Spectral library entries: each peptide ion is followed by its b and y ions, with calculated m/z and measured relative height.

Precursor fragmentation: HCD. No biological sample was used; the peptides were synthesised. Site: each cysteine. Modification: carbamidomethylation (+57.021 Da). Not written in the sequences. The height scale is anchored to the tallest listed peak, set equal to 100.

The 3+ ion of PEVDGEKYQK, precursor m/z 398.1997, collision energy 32
(138.089, 2) = y2 2+
(147.113, 41) = y1
(227.103, 100) = b2
(275.171, 10) = y2
(283.668, 7) = y4 2+
(326.171, 26) = b3
(348.190, 2) = y5 2+
(376.701, 30) = y6 2+
(434.214, 23) = y7 2+
(438.235, 47) = y3
(441.198, 31) = b4
(459.714, 4) = b8 2+
(483.748, 15) = y8 2+
(498.219, 10) = b5
(548.269, 6) = y9 2+
(566.330, 24) = y4
(627.262, 11) = b6
(695.372, 3) = y5
(752.394, 25) = y6
(755.357, 5) = b7
(867.421, 45) = y7
(966.489, 2) = y8

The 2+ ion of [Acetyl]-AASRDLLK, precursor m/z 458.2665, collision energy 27
(147.113, 65) = y1
(185.092, 4) = b2
(260.197, 15) = y2
(272.130, 2) = b5 2+
(328.672, 2) = b6 2+
(366.224, 4) = y6 2+
(373.281, 30) = y3
(401.743, 18) = y7 2+
(428.225, 3) = b4
(488.308, 2) = y4
(543.252, 53) = b5
(644.409, 2) = y5
(656.336, 52) = b6
(731.441, 7) = y6
(769.420, 100) = b7
(802.478, 10) = y7

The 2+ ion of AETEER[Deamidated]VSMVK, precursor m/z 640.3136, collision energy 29
(147.113, 36) = y1
(201.087, 100) = b2
(246.181, 24) = y2
(302.135, 27) = b3
(377.222, 17) = y3
(425.229, 2) = y7 2+
(431.177, 8) = b4
(464.254, 76) = y4
(489.750, 1) = y8 2+
(540.274, 27) = y9 2+
(560.220, 7) = b5
(563.322, 49) = y5
(604.795, 2) = y10 2+
(720.407, 25) = y6
(816.373, 2) = b7
(849.450, 56) = y7
(978.492, 37) = y8
(1079.540, 70) = y9

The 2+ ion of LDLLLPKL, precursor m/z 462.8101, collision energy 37
(132.102, 2) = y1
(229.118, 48) = b2
(260.197, 30) = y2
(342.202, 29) = b3
(357.250, 100) = y3
(455.286, 2) = b4
(470.334, 20) = y4
(583.418, 5) = y5
(696.502, 4) = y6
(811.529, 4) = y7

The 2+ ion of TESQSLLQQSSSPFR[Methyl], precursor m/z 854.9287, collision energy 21
(189.135, 15) = y1
(231.098, 10) = b2
(318.130, 2) = b3
(433.256, 74) = y3
(446.188, 15) = b4
(520.288, 32) = y4
(533.220, 20) = b5
(607.320, 26) = y5
(646.304, 30) = b6
(694.352, 56) = y6
(696.367, 21) = y12 2+
(739.884, 74) = y13 2+
(759.388, 39) = b7
(822.410, 74) = y7
(887.447, 32) = b8
(950.469, 100) = y8
(1015.505, 22) = b9
(1063.553, 91) = y9
(1102.537, 19) = b10
(1176.637, 27) = y10
(1189.570, 14) = b11
(1263.669, 32) = y11
(1276.602, 26) = b12
(1478.760, 9) = y13

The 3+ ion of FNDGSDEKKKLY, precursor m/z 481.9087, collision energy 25
(182.081, 6) = y1
(262.119, 24) = b2
(295.165, 5) = y2
(340.229, 4) = y5 2+
(377.146, 5) = b3
(404.750, 14) = y6 2+
(423.260, 2) = y3
(462.263, 2) = y7 2+
(505.779, 4) = y8 2+
(534.290, 35) = y9 2+
(551.355, 2) = y4
(591.804, 100) = y10 2+
(636.226, 2) = b6
(648.825, 86) = y11 2+
(679.450, 1) = y5